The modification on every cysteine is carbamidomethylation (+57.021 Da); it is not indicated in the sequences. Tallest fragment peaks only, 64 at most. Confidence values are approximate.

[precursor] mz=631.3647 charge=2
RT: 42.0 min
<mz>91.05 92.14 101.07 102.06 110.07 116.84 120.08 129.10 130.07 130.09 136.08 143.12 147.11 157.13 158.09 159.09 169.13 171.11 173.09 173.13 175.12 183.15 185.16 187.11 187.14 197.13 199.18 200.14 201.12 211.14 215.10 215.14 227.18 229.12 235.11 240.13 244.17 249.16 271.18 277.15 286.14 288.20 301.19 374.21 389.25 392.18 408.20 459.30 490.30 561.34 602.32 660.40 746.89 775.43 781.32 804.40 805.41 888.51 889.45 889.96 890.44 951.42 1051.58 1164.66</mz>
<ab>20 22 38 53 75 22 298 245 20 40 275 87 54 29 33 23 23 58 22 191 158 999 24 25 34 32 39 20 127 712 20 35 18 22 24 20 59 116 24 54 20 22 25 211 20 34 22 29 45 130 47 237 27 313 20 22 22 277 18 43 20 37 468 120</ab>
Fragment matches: a2 183.15, b2 211.14, y9 1051.58, y7 775.43, y8 888.51, Y immonium 136.08, y6 660.40, b3 374.21, y1 175.12, y5 561.34, int LD-CO 201.12, y10 1164.66, int LY-CO 249.16, int VA-CO 143.12, int VA 171.11, int LY 277.15, b5 602.32, y4 490.30, int TL 215.14, int YLD 392.18, int TL-CO 187.14, y1-NH3 158.09, int TL-H2O 197.13, int DV-CO 187.11, y2-NH3 271.18, int LD 229.12, int AT 173.09, y2 288.20, int DV 215.10, y3 389.25, int DVA 286.14
Leading candidate: PLYLDVATTLR
Certainty: 99%
Competing matches: n/a
Mods: none; Elemental formula: C58H96N14O17; Theoretical neutral mass: 1260.7078 Da; Intensity explained: 74%; Bonds covered: 10 of 10; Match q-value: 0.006; Observed mass: 1260.715 Da; Termini: one end was not made by the enzyme

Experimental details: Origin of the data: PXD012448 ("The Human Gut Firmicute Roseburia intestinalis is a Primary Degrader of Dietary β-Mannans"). The sample comes from Roseburia intestinalis L1-82. Sample conditions: strain: L1-82; genome: PRJNA30005; medium: YCFA with 0.5% glucose; time: mid-exponential phase. The protease here was trypsin. The mass spectrometer used was Q Exactive, with HCD as the fragmentation method.